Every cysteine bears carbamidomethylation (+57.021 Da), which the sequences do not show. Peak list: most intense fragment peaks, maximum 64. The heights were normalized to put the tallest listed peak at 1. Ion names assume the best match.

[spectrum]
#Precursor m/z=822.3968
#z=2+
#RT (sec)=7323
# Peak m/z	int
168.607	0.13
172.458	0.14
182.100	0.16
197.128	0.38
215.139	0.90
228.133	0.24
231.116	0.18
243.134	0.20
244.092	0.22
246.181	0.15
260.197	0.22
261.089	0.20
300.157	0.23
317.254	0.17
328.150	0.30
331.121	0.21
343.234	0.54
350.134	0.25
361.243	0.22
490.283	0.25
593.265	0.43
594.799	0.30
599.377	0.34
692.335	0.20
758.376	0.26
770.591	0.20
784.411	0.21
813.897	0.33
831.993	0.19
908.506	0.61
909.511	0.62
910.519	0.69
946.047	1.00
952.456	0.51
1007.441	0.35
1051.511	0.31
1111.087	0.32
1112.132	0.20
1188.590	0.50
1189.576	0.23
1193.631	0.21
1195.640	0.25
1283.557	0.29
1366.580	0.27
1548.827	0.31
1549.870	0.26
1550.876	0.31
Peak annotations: {"y2": 260.197, "a3": 300.157, "b3": 328.150, "y3-H2O": 343.234, "y3": 361.243, "y4": 490.283, "b5": 593.265, "y10^2+": 594.799, "b6": 692.335, "precursor-NH3^2+": 813.897, "y8": 952.456, "b9": 1007.441, "y9": 1051.511, "y10": 1188.590, "b11": 1283.557, "b12-H2O": 1366.580}
Possible identities:
#1 [Formyl]-AEVQHVDEAFETLK - 80%
#2 another sequence or form - 20%

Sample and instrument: The biological material was derived from Aquifex aeolicus. Recorded for this sample: strain: VF5; material: cells; medium: SME mineral medium with thiosulfate under H2/CO2; time: late exponential phase; extract: total protein extract (5% SDS), S-Trap digestion. Protease: trypsin. Which instrument and fragmentation? Q Exactive and HCD.